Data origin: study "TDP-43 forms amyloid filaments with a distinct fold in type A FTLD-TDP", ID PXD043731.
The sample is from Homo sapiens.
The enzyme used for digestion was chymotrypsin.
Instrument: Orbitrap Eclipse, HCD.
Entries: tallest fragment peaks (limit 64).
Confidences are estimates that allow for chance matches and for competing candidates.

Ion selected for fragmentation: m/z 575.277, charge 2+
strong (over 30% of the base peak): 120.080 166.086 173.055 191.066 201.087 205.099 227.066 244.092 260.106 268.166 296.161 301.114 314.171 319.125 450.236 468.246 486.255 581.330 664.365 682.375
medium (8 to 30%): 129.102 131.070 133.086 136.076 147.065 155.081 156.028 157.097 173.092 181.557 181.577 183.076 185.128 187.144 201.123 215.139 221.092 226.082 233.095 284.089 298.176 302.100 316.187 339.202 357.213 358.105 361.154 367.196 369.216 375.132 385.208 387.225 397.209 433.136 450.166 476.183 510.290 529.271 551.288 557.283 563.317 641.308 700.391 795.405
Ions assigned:
* 173.055 = y2-H2O
* 173.092 = a2
* 183.076 = b2-H2O
* 185.128 = internal AL
* 187.144 = internal TI-CO
* 191.066 = y2
* 201.087 = b2
* 205.099 = internal TM-CO
* 215.139 = internal TI
* 233.095 = internal TM
* 244.092 = internal QD
* 260.106 = internal MQ
* 296.161 = b3-H2O
* 298.176 = internal TIT-H2O
* 301.114 = y3-H2O
* 302.100 = y3-NH3
* 314.171 = b3
* 316.187 = internal TIT
* 319.125 = y3
* 357.213 = a4
* 361.154 = internal TMQ
* 367.196 = b4-H2O
* 375.132 = internal MQD
* 385.208 = b4
* 387.225 = internal ATIT
* 433.136 = y4-NH3
* 450.166 = y4
* 468.246 = b5-H2O
* 476.183 = internal TMQD
* 486.255 = b5
* 581.330 = b6-H2O
* 682.375 = b7-H2O
* 700.391 = b7
Leading candidate: EALATITMQDG - 99%
Elemental formula: C47H80N12O19S | Bond coverage: 7 of 10 | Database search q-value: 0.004 | Protein match: Myelin and lymphocyte protein (MAL, P21145) | Precursor neutral mass: 1148.539 Da | Specificity: one end was not made by the enzyme | Order not shown by the fragments: E1-A2, I6-T7, D10-G11